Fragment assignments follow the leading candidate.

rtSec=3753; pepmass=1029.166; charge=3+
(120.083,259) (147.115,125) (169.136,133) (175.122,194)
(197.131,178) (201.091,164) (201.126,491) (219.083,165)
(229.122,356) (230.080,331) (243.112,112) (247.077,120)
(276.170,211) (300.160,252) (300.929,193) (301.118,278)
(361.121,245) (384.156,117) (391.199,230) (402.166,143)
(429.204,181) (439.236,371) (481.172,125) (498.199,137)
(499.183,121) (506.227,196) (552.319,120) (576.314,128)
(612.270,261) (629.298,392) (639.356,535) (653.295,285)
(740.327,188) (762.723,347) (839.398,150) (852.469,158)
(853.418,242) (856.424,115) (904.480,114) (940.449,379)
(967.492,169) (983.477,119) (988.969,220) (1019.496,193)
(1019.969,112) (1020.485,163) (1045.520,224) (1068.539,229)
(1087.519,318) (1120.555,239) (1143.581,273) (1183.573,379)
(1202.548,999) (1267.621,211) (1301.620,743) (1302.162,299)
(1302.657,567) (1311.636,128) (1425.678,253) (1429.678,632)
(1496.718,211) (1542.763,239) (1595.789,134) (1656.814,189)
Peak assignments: y1 +R = 175.12, y2 +T = 276.17, y3 +Y = 439.24, y4 +L = 552.32, y5 +S = 639.36, y7 +NV = 852.47, y8 +D = 967.49, y9 +T = 1068.54, y10 +D = 1183.57, y11 +Q = 1311.64, y12 +N = 1425.68, y13 +A = 1496.72, y14 +V = 1595.79, y16 2+ +LV = 904.48, b2 +DM = 247.08, b3 +N = 361.12, a2 = 219.08, imm(F) = 120.08
First choice: DMNWDINQNFLVVANQDTDNVSLYTR
Confidence in the match: 0.99
Modifications: none; Calculated monoisotopic mass: 3084.4247 Da; Matched intensity: 25%; Protein: Lactonase family protein (KII88_00795, A0AB35FXC4); Position in protein: 292-317; Organism: Leuconostoc gelidum; Precursor neutral mass: 3084.476 Da; Order taken from the database: D1-M2, W4-F10, L11-V12, N20-V21
Likely also present: DNATNLQVDFSSLFDSER, charge 2, m/z 1029.48; its peaks: b2 = 230.08, b3 = 301.12, y3 = 391.20, b4 = 402.17, y4 = 506.23, b6 = 629.30, y5 = 653.30, y7 = 853.42, b8 = 856.42, y8 = 940.45, y9 = 1087.52, y10 = 1202.55, y11 = 1301.62, y12 = 1429.68, y13 = 1542.76, y14 = 1656.81

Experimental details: Sample conditions: material: bacterial cells; medium: meat simulation medium; time: exponential growth phase. Proteins were subjected to digestion with trypsin. For these measurements the instrument was Q Exactive HF-X and fragmentation was done by HCD.